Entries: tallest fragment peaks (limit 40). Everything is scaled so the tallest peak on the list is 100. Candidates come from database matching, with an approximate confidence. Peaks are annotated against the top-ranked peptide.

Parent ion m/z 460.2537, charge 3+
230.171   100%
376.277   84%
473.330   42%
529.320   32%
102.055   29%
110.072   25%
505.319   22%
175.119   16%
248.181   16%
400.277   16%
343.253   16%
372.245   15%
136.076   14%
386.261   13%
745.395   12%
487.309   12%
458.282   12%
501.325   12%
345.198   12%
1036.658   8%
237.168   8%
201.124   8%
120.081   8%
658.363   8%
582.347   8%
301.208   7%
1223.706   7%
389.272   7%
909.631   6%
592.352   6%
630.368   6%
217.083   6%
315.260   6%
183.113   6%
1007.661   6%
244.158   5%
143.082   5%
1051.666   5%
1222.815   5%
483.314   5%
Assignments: 376.277 is y1, 505.319 is y2, 343.253 is b1, 400.277 is b2, 529.320 is b3, 630.368 is b4, 745.395 is b5, 487.309 is y2-H2O, 244.158 is y2-H2O++, 315.260 is a1, 501.325 is a3, 102.055 is E immonium, 230.171 is whole tag
Top candidate: [TMT6plex]-LGETDEEK[TMT6plex]
ID confidence: 99%
Competing matches: -
Chemical formula: C53[13C]8H101N11[15N]2O22 | Calculated monoisotopic mass: 1377.7393 Da | Error: -0.0 ppm | Cleavages seen: 7 of 7 | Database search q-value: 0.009 | Protein: Small ribosomal subunit protein mS23 (MRPS23, Q9Y3D9) | Protein's organism: Homo sapiens | Stretches of unproven order: none

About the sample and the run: Sample: Homo sapiens. Sample conditions: strain: iPSC line with NKX2-1 GFP and SFTPC tdTomato reporters; material: iPSC-derived alveolar epithelial type 2 cells; genotype: doxycycline-inducible KRAS G12D in AAVS1; extract: whole proteome; tmt mix: doxycycline vs vehicle. The peptides result from digestion with trypsin. Instrument | Q Exactive HF-X. Peaks come from MaxQuant's processed lists, in which most multiply charged fragments are given as 1+.